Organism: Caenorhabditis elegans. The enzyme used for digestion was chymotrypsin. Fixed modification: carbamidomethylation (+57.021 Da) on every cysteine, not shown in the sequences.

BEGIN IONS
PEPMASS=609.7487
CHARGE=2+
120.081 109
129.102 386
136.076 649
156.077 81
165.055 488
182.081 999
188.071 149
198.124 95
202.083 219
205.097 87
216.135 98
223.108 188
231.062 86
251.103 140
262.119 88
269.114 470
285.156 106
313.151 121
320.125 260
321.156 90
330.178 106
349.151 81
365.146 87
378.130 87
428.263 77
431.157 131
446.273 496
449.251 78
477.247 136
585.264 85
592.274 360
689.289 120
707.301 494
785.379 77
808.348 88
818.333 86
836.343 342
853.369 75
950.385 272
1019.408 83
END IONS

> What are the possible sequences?
KSNFDDENSY (confidence 99%)

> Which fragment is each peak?
120.081 -> Imm-F; 136.076 -> Imm-Y; 182.081 -> y1; 198.124 -> b2-H2O; 202.083 -> internal-SN; 216.135 -> b2; 231.062 -> internal-DD; 251.103 -> y2-H2O; 262.119 -> internal-NF; 269.114 -> y2; 313.151 -> b3-NH3; 330.178 -> b3; 349.151 -> internal-SNF; 365.146 -> y3-H2O; 378.130 -> internal-FDD; 449.251 -> a4; 477.247 -> b4; 592.274 -> b5; 689.289 -> b6-H2O; 707.301 -> b6; 808.348 -> a7; 818.333 -> b7-H2O; 836.343 -> b7; 950.385 -> b8; 1019.408 -> b9-H2O

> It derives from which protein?
C-type LECtin (clec-63, O45444), residues 261 to 270.